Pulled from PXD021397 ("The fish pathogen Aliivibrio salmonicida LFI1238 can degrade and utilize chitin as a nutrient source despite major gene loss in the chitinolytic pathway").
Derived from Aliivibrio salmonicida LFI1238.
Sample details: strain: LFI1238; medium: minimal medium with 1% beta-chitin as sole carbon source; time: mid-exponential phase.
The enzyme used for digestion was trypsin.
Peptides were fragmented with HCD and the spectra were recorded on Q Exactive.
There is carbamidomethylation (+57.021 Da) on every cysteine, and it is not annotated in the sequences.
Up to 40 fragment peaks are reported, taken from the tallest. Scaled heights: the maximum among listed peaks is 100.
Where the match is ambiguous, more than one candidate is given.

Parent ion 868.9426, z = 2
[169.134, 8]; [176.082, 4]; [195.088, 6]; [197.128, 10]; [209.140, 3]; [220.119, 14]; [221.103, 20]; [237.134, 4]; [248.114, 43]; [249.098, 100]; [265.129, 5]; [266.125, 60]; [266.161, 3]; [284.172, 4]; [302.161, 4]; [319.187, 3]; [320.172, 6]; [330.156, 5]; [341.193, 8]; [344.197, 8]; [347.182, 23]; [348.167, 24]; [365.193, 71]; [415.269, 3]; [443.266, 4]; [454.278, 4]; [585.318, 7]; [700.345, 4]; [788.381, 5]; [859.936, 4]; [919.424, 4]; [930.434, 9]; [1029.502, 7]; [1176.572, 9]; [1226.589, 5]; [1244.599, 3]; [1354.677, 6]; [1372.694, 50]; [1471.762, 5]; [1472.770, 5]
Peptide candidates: {"QHVPVFVTEDMIGHK": 0.99}
Modified residues: none | Formula: C78H121N21O22S | Precursor error: -0.5 ppm | Intensity explained: 86% | Protein: Small ribosomal subunit protein uS19 (rpsS, B6EPS9) | Residues: 56-70 | Taxon: Aliivibrio salmonicida | Residues whose order the peaks leave open: Q1-H2, P4-V5, T8-E9, H14-K15
Fragment annotation: b2-NH3 = 249.098, b3 = 365.193, b2 = 266.125, y12 = 1372.694, b2-H2O = 248.114, b3-NH3 = 348.167, b3-H2O = 347.182, int. VP = 197.128, y8 = 930.434, y10 = 1176.572, int. PVF = 344.197, y3 = 341.193, int. VP-CO = 169.134, y5 = 585.318, y9 = 1029.502, y12-H2O = 1354.677, int. GH = 195.088, y13 iso1 = 1472.770, y13 = 1471.762, y6 = 700.345, y4 = 454.278, int. VPVF = 443.266, parent-H2O(2+) = 859.936, int. HV = 237.134, y2 = 284.172, y2-H2O = 266.161, int. HV-CO = 209.140